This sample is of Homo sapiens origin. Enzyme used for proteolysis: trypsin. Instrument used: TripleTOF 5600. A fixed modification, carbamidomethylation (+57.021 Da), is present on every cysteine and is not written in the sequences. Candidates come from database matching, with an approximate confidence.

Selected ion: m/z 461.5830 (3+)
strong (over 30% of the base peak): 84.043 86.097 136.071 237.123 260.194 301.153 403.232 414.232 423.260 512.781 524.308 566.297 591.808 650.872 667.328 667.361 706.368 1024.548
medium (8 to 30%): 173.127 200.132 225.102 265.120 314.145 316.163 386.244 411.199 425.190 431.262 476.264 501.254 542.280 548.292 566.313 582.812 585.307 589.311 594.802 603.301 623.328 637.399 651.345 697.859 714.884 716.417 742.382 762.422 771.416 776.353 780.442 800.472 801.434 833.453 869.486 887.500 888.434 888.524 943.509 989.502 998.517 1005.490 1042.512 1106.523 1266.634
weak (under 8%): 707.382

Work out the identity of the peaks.
86.10,Imm-L/I
173.13,a2
316.16,internal-PFA
403.23,y3
548.29,y9++
566.30,y4
582.81,y10-H2O++
585.31,b6-H2O
591.81,y10++
603.30,b6
667.33,y5
762.42,y6-H2O
833.45,y7-H2O
998.52,y8

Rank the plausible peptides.
SLSPFAITYLDR, very strong

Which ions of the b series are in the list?
b6.

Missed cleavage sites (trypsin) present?
The peptide contains none.

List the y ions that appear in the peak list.
y3, y4, y5, y8, y9 and y10.